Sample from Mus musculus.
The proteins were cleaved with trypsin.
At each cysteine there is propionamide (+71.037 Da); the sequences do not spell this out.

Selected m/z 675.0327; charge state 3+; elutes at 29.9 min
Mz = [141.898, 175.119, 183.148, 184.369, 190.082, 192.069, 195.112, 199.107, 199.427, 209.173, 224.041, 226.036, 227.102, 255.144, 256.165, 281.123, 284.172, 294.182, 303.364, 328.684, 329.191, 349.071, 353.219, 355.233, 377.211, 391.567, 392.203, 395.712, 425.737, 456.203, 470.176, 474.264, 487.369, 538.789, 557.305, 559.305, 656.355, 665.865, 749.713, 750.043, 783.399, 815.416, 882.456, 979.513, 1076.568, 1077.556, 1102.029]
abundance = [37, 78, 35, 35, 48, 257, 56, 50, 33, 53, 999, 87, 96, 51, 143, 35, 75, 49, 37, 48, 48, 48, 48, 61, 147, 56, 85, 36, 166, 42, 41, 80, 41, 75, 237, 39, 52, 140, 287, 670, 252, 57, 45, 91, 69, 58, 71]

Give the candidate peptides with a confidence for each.
LKSTEPPPPPPVPEPANAGK - 0.99

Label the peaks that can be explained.
- y4++, 195.112
- y6, 557.305
- y8, 783.399
- y8++, 392.203
- y9, 882.456
- y10, 979.513
- y11, 1076.568
- y11++, 538.789
- b5, 559.305
- b6, 656.355
- b6++, 328.684
- b7++, 377.211
- b8++, 425.737
- b9++, 474.264
- int(PPV), 294.182

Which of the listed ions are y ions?
y4, y6, y8, y9, y10 and y11.

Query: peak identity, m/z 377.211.
m/z 377.211 is b7++: the first 7 residues (LKSTEPP), charge 2+.

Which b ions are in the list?
b5, b6, b7, b8 and b9.

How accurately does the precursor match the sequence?
Taking 675.0335 as the calculated m/z, the error equals -1.1 ppm.